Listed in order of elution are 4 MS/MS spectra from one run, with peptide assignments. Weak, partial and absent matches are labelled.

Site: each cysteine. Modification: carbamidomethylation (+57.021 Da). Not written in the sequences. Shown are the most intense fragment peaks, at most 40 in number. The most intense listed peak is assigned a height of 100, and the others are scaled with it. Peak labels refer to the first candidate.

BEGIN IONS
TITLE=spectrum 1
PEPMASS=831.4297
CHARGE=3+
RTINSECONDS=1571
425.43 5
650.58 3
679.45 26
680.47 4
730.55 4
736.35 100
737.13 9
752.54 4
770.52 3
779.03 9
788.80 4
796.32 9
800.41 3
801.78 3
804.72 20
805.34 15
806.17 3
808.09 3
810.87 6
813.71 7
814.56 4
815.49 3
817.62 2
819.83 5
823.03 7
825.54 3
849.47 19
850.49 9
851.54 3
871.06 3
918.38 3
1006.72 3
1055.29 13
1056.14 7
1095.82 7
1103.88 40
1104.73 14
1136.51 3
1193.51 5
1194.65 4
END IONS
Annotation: {"425.43": "y(9) 2+", "650.58": "y(13) 2+", "736.35": "y(22) 3+", "752.54": "y(8)", "779.03": "y(24) 3+", "849.47": "y(9)", "850.49": "y(9) M+1", "871.06": "b(18) 2+", "1006.72": "y(20) 2+", "1055.29": "y(21) 2+", "1103.88": "y(22) 2+", "1136.51": "b(12)", "1193.51": "b(13)", "1194.65": "b(13) M+1"}
Proposed peptide: ASGAPPGGQQRQ(+0.98)GPPQKPPGPAGPTR - weak or ASGAPPGGQ(+0.98)QRQGPPQKPPGPAGPTR - very weak or ASGAPPGGQQ(+0.98)RQGPPQKPPGPAGPTR - very weak
Positional isomers that this scan does not fully resolve.
Organism: Mus musculus

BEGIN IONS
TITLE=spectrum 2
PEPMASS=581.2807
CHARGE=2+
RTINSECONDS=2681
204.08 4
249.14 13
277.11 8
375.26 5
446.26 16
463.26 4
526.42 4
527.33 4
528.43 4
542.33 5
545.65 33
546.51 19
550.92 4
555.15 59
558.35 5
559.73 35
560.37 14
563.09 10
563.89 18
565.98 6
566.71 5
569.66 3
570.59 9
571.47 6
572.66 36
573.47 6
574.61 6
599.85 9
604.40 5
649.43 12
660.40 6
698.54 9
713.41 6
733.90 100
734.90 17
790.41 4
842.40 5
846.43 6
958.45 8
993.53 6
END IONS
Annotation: {"204.08": "y(2)", "446.26": "y(5)-NH3", "463.26": "y(5)", "572.66": "p-H2O 2+", "713.41": "y(7)", "842.40": "y(8)", "958.45": "b(8)"}
Proposed peptide: (+43.01)-YLEHLSGDGK - very weak

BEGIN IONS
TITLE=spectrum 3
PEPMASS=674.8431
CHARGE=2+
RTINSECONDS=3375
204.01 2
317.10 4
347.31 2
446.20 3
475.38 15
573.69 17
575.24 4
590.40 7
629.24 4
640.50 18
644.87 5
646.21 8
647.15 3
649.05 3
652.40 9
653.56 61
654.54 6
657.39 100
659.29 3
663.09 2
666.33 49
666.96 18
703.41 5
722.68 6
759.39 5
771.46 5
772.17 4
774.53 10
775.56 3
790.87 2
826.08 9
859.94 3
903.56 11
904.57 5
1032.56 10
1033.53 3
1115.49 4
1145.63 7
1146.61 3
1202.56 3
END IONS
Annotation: {"204.01": "b(1)", "317.10": "b(2)", "347.31": "y(3)", "446.20": "b(3)", "475.38": "y(4)", "573.69": "y(10) 2+", "575.24": "b(4)", "590.40": "y(5)", "629.24": "b(5)-NH3", "646.21": "b(5)", "647.15": "b(5) M+1", "666.33": "p-H2O 2+", "703.41": "y(6)", "759.39": "b(6)", "774.53": "y(7)", "775.56": "y(7) M+1", "903.56": "y(8)", "904.57": "y(8) M+1", "1032.56": "y(9)", "1033.53": "y(9) M+1", "1115.49": "b(9)", "1145.63": "y(10)", "1146.61": "y(10) M+1", "1202.56": "b(10)"}
Proposed peptide: (+43.01)-CIEEAIDKLSK - strong
Theoretical neutral mass: 1347.6704 Da
Explained intensity: 42%

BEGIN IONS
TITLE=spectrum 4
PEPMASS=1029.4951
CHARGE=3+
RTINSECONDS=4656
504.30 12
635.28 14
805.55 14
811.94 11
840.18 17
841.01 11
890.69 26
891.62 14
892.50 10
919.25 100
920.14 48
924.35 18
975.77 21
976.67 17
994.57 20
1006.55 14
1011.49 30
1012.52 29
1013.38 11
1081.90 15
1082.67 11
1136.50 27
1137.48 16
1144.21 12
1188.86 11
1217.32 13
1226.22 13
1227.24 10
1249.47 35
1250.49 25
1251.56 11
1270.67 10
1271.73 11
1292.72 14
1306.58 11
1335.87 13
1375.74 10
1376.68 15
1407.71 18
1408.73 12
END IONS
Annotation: {"504.30": "y(5)", "635.28": "y(6)", "805.55": "y(8)", "840.18": "y(16) 2+", "890.69": "y(17) 2+", "892.50": "y(9)", "919.25": "y(18) 2+", "975.77": "y(19) 2+", "1081.90": "y(21) 2+", "1188.86": "y(23) 2+", "1335.87": "b(24) 2+", "1407.71": "y(13)", "1408.73": "y(13) M+1"}
Proposed peptide: (+43.01)-MDEEYDVIVLGTGLTECILSGIMSVNGK - very weak

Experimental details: Species: Mus musculus. Proteolysis was carried out with trypsin. Data were collected with CID fragmentation on Orbitrap Fusion ETD. Expect fragment mass errors of up to 0.5 m/z.